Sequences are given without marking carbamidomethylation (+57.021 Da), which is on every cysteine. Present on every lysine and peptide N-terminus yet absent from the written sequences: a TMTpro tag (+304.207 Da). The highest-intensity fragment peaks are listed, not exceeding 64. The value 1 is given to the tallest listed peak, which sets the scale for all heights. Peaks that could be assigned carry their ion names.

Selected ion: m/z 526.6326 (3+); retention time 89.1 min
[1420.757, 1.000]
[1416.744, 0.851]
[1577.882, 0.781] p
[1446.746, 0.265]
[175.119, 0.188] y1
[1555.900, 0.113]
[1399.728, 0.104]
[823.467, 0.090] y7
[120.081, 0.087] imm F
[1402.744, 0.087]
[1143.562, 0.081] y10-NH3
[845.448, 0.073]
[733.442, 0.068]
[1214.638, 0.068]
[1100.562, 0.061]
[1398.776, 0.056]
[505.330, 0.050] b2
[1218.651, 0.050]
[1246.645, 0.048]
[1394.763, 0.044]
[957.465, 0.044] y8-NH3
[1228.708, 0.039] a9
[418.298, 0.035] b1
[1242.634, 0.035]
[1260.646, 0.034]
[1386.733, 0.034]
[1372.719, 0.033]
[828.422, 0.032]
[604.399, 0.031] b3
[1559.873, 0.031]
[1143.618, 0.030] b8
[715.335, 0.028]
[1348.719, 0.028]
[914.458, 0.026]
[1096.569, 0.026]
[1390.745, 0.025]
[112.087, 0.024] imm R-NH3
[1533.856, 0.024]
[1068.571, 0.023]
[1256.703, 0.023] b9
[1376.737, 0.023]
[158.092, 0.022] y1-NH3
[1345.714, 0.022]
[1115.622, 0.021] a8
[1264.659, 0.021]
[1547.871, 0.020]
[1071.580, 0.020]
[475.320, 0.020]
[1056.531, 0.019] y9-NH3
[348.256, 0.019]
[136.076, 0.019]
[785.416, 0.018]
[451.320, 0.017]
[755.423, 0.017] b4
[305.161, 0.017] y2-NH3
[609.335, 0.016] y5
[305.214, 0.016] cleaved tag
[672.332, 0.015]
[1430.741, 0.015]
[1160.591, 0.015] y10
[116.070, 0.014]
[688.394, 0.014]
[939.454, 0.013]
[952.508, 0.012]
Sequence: LSVELTSSLFR with a sodium ion in place of a proton (+21.982 Da) (unlocalised) [40%]
Measured neutral mass: 1576.876 Da

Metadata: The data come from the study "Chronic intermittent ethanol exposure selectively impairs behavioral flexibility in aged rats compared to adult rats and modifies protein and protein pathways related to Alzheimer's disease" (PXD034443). Species of origin: Rattus norvegicus. Recorded for this sample: material: hippocampus; time: aged (70 weeks old at start); tmt mix: ethanol gavage and water gavage rats; fraction: 16. The digesting enzyme was trypsin. These spectra were measured on Q Exactive HF.